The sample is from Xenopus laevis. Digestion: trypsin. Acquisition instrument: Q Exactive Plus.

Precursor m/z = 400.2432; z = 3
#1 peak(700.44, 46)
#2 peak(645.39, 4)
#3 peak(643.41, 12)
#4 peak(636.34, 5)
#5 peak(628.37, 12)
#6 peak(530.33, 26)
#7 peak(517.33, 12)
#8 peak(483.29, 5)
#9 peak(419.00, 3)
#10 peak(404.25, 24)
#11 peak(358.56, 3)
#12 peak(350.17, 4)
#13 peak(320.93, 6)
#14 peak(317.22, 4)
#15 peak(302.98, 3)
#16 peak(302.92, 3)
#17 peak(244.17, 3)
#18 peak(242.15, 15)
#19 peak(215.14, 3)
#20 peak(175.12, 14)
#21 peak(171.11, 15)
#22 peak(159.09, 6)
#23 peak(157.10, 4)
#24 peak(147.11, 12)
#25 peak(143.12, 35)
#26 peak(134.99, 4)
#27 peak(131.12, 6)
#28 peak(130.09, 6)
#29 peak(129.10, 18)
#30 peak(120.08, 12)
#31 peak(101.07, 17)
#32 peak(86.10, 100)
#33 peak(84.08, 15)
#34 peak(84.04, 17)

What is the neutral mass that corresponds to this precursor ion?
Computed: 1197.708 Da. Method: (m/z − 1.00728) × 3.

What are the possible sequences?
AVLQAAQLSGLK
Estimated probability: 99%
Runners-up: none

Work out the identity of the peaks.
147.11 (y1 +K), 317.22 (y3 +GL), 404.25 (y4 +S), 517.33 (y5 +L), 645.39 (y6 +Q), 171.11 (b2 +AV), 483.29 (b5 +LQA), 129.10 (y1-18), 130.09 (y1-17), 628.37 (y6-17), 143.12 (a2), 242.15 (int(LQ)), 84.04 (imm(Q-17)), 84.08 (imm(K-17)), 86.10 (imm(L/I)), 101.07 (imm(Q))

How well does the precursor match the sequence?
The mass error is -0.3 ppm, as the calculated m/z is 400.2433.

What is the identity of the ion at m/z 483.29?
You are looking at b5 at m/z 483.29, which corresponds to the first 5 residues (AVLQA), charge 1+.